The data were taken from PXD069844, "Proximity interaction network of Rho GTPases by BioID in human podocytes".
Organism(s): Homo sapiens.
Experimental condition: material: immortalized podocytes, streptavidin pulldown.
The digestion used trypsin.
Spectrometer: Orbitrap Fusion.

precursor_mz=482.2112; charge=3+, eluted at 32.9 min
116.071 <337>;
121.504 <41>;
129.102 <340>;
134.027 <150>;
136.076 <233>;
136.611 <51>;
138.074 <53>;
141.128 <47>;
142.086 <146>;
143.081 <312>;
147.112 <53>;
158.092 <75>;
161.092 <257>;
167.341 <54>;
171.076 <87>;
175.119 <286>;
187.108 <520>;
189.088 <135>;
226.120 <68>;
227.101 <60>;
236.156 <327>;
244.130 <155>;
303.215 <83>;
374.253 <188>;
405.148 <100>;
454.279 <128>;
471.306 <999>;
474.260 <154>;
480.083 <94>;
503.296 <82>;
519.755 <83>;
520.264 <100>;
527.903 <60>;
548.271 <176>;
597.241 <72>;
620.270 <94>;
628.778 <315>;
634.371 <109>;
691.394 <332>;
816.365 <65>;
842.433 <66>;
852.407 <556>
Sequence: STC[Carboxymethyl]GK[Carboxymethyl]C[Carboxymethyl]GYPAKR
Estimated confidence: 75%
Runners-up: none found
Precursor neutral mass: 1443.612 Da
Peak labels: Imm-Y 136.076 | y1-NH3 158.092 | a2 161.092 | b2-H2O 171.076 | y1 175.119 | b2 189.088 | y4(2+) 236.156 | int GK[Carboxymethyl] 244.130 | y2 303.215 | y3 374.253 | int C[Carboxymethyl]GK[Carboxymethyl] 405.148 | y4-NH3 454.279 | y4 471.306 | y8(2+) 519.755 | y9(2+) 548.271 | y10-NH3(2+) 620.270 | y10(2+) 628.778 | y5 634.371 | y6 691.394 | y7 852.407